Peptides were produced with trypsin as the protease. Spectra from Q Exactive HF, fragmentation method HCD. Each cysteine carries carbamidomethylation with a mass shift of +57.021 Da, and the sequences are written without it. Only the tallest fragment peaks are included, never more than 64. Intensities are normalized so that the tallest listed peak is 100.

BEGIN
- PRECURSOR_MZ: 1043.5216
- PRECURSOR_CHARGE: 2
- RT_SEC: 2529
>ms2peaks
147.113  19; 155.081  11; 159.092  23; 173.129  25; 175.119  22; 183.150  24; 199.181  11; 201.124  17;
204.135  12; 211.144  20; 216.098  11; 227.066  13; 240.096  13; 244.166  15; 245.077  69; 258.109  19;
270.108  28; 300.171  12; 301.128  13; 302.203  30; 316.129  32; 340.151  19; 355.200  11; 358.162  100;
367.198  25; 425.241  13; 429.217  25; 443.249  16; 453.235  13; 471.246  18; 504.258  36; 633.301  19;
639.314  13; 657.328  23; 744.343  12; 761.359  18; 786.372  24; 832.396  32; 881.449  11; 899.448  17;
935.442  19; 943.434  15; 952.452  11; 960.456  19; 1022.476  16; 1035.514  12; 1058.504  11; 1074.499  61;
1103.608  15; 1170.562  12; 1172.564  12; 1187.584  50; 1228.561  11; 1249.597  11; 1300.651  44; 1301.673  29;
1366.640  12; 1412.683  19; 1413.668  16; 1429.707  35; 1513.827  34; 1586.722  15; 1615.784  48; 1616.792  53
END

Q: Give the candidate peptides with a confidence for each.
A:
#1 EDLIWELLNQAQEHYGK (99%)

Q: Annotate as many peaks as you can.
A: b3 (358.162), b2 (245.077), y9 (1074.499), y13 iso1 (1616.792), y10 (1187.584), y13 (1615.784), y4 (504.258), y12 (1429.707), WE internal (316.129), y7 (832.396), y3 (367.198), IWE internal (429.217), b6 (786.372), imm. W (159.092), b5 (657.328), y12-NH3 (1412.683), y1 (147.113), QE internal (258.109), b3-H2O (340.151), y8 (960.456), y5 (633.301), b4 (471.246), y6 (761.359), b7 (899.448), a4 (443.249), y8-NH3 (943.434), HY internal (301.128), b2-H2O (227.066), b4-H2O (453.235), QE-H2O internal (240.096), b5-H2O (639.314), y10-NH3 (1170.562), y2 (204.135), IW internal (300.171), b7-H2O (881.449)

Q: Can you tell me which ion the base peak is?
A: m/z 358.162 represents b3, namely the first 3 residues (EDL), charge 1+.

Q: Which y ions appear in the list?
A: y1, y2, y3, y4, y5, y6, y7, y8, y9, y10, y12 and y13.